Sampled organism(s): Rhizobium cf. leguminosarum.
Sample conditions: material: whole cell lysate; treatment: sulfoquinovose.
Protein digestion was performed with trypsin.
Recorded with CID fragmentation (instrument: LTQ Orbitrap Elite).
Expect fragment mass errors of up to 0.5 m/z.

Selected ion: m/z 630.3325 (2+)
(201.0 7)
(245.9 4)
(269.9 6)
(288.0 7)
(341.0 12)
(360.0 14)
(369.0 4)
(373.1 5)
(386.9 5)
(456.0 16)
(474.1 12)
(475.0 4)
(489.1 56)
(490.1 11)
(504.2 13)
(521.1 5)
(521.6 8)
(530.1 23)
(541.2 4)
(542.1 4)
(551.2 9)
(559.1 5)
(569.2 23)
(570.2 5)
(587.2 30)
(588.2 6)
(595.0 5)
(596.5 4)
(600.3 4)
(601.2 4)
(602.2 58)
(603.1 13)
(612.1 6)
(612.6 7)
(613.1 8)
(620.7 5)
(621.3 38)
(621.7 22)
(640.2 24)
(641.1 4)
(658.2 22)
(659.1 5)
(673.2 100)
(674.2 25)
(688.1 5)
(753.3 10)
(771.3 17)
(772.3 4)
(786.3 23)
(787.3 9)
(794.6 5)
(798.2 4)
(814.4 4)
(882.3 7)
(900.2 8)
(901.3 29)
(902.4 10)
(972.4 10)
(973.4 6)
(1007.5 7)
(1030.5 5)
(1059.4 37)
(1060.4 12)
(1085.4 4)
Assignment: SLSADIAIENAR (0.65); else SLSADIALENAR (0.30)
The sequence fits with Ile and with Leu.
Observed mass: 1258.650 Da
Peak labels for the leading candidate:
y6 673.2
y5 602.2
y4 489.1
parent-H2O^2 621.3
y10 1059.4
b6 587.2
y8 901.3
y6+i 674.2
b7-H2O 640.2
y10^2 530.1
y7 786.3
b6-H2O 569.2
b7 658.2
b8 771.3
b5-H2O 456.0
y3 360.0
y5+i 603.1
b5 474.1
b4-H2O 341.0
y10+i 1060.4
y4+i 490.1
y9 972.4
b8-H2O 753.3
y8+i 902.4
y7+i 787.3
b9 900.2
b3 288.0
b2 201.0
b9-H2O 882.3
b3-H2O 269.9
y9+i 973.4
b6+i 588.2
b7+i 659.1
b6-H2O+i 570.2
b11 1085.4
b7-H2O+i 641.1
b8+i 772.3
b5+i 475.0
y2 245.9